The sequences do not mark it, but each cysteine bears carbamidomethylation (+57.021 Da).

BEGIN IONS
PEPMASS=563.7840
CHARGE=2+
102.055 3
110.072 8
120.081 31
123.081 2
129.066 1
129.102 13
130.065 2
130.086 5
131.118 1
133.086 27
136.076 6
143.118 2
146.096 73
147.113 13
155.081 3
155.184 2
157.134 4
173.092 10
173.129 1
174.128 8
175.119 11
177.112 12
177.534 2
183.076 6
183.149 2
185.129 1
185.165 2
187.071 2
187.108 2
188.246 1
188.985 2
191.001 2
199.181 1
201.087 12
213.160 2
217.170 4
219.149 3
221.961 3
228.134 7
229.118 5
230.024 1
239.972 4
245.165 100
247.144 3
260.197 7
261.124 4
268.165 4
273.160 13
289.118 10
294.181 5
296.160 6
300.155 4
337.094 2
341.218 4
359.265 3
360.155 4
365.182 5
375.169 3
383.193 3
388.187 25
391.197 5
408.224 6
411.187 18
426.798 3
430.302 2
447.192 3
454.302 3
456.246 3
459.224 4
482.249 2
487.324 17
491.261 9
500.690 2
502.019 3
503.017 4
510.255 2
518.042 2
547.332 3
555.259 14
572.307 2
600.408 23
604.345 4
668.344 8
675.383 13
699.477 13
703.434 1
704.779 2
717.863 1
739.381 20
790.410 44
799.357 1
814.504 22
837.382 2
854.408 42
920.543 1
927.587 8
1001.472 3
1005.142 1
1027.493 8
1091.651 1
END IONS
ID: [+26.0157]-VFDAIM[+15.9949]NFK (prob. 0.80)
Neutral mass: 1125.553 Da
Ion assignments: imm(F) = 120.081 | y1-H2O = 129.102 | y1-NH3 = 130.086 | y1 = 147.113 | a2 = 245.165 | b2 = 273.160 | y2 = 294.181 | int DAI = 300.155 | int IM[+15.9949]N = 375.169 | b3 = 388.187 | y3-NH3 = 391.197 | y3 = 408.224 | int DAIM[+15.9949] = 447.192 | b4 = 459.224 | y4-CH4SO = 491.261 | y4 = 555.259 | b5 = 572.307 | y5-CH4SO = 604.345 | y5 = 668.344 | y6-CH4SO = 675.383 | y6 = 739.381 | y7-CH4SO = 790.410 | y7-NH3 = 837.382 | y7 = 854.408 | y8 = 1001.472

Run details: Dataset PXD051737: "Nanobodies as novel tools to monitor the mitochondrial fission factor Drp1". The sample was obtained from Homo sapiens. Nanotrap immunoprecipitation from Triton lysates, short SDS-PAGE, Coomassie, in-gel tryptic digestion; Easy-nLC 1200 C18 60 min gradient, Q Exactive HF positive mode top-7 HCD DDA; MaxQuant label-free quantification. The digestion used trypsin. Analysis was carried out on Q Exactive HF. Fragment m/z values are singly charged equivalents where a charge could be assigned, and as recorded otherwise.